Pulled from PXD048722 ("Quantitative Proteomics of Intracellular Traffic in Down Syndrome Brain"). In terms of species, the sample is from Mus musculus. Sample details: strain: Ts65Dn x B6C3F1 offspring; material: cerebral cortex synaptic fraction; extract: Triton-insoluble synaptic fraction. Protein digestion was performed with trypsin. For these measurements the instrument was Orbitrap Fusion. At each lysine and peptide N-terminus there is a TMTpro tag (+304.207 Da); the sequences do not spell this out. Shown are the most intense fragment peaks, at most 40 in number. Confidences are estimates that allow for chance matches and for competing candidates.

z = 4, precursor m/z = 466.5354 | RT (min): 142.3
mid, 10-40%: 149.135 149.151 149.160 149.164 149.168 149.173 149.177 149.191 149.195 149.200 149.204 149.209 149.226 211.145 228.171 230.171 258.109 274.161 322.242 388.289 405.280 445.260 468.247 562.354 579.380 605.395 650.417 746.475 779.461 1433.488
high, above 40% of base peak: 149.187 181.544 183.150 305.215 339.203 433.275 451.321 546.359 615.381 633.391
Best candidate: QLSLPLQEAQK - almost certain
PTMs: only the fixed ones | Monoisotopic mass: 1862.1122 Da | Share of listed intensity explained: 56% | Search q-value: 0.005 | Protein's organism: Mus musculus | Neutral mass: 1862.112 Da
Fragment assignments: y1 451.32; y2 579.38; y3 650.42; y4 779.46; b1 433.28; b2 546.36; b3 633.39; b4 746.48; y2-NH3 562.35; y5-H2O++ 445.26; b3-H2O 615.38; a1 405.28; a3 605.40; int. LP-CO 183.15; int. LP 211.15; int. QE 258.11; int. PLQ 339.20; int. PLQE 468.25; whole tag 305.22